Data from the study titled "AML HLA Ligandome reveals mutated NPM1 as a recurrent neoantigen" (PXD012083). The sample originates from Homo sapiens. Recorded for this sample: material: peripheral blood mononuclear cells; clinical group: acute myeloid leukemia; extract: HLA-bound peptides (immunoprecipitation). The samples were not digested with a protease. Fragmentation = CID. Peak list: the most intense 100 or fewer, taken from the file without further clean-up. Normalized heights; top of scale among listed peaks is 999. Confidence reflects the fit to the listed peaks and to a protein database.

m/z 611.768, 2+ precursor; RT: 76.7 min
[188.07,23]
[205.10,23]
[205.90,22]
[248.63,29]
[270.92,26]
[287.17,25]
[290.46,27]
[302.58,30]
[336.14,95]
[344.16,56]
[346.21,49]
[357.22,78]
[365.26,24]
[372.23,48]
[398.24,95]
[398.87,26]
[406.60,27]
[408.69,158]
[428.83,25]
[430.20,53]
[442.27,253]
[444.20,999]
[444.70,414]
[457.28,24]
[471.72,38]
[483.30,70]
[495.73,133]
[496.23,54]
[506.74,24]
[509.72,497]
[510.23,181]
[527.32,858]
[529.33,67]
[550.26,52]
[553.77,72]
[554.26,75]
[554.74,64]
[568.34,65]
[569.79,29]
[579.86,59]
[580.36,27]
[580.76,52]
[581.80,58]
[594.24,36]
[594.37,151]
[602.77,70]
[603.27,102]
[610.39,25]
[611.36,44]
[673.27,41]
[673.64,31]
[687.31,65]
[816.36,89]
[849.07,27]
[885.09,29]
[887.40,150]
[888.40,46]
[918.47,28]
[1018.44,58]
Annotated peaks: y(1) = 205.10 | y(2) = 336.14 | y(5) = 673.27 | b(4) = 550.26 | b(5) = 687.31 | b(5)^2 = 344.16 | b(6) = 816.36 | b(6)^2 = 408.69 | b(7) = 887.40 | b(7)^2 = 444.20 | b(8) = 1018.44 | b(8)^2 = 509.72 | parent-H2O^2 = 602.77 | b(7)^2 13C = 444.70 | b(8)^2 13C = 510.23 | parent-H2O^2 13C = 603.27 | b(7) 13C = 888.40
ID: RTYEHEAMW - 0.99
PTMs: none; Formula: C54H75N15O16S; Calculated monoisotopic mass: 1221.5237 Da; Cleavages seen: 5 of 8; From protein: Serine-protein kinase ATM (ATM, Q13315); Residues: 2034-2042; Taxon: Homo sapiens